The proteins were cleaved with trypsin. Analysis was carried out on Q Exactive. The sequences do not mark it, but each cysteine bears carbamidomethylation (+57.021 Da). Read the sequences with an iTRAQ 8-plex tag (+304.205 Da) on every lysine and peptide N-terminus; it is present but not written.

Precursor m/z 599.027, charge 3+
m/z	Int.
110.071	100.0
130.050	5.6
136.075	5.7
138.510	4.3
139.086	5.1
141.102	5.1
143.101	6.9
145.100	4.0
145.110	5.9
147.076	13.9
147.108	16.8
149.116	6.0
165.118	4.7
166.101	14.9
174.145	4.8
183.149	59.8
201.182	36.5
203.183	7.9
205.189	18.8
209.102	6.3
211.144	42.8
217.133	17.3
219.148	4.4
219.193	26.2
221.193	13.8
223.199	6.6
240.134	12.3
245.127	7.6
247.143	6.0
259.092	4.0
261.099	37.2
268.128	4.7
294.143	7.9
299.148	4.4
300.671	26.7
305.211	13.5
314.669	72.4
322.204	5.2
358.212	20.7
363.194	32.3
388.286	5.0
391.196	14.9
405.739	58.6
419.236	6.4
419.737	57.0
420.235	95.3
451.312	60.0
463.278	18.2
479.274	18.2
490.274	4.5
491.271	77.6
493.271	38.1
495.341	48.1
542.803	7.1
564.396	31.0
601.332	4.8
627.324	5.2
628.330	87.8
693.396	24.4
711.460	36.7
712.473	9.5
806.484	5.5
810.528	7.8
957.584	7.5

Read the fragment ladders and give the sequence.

The precursor m/z of 599.027 at charge 3+ translates to a neutral mass of 1794.059 Da.

Beginning at water plus a proton (19.018), read the y ions from the C-terminus:
y1 451.312: +432.294 = K(+304.21)
y2 564.396: +113.084 = L/I
y3 711.460: +147.064 = F
y4 810.528: +99.068 = V
From the final y ion to the whole peptide (MH+): 984.54 = an unassigned stretch

The b ions, taken from the N-terminus, build up from a proton (1.007):
b1 420.235: +419.228 = D with the terminal +304.21
b2 491.271: +71.036 = A
b3 628.330: +137.059 = H

Given the precursor mass, the b ion at 628.330 and the y ion at 810.528 break bonds that are 357.22 apart: an unassigned stretch

The steps fix DAH<357.22>VFLK, where a mass stands for residues that they leave open. L is written for L/I.

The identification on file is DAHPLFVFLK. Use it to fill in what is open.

The gap of 357.22 is PLF, calculated 357.205.
Peptide mass: 1794.065 Da (calculated).

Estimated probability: 99%
Assignments:
110.071 Imm-H
420.235 b1
628.330 b3
491.271 b2
314.669 b3 2+
451.312 y1
183.149 internal-PL-CO
419.737 b5 2+
211.144 internal-PL
493.271 b6 2+
711.460 y3
363.194 b4 2+
564.396 y2
358.212 internal-PLF
463.278 a2
305.211 intact tag
810.528 y4
542.803 b7 2+
419.236 internal-AHPL
209.102 internal-AH
247.143 internal-FV
219.148 internal-FV-CO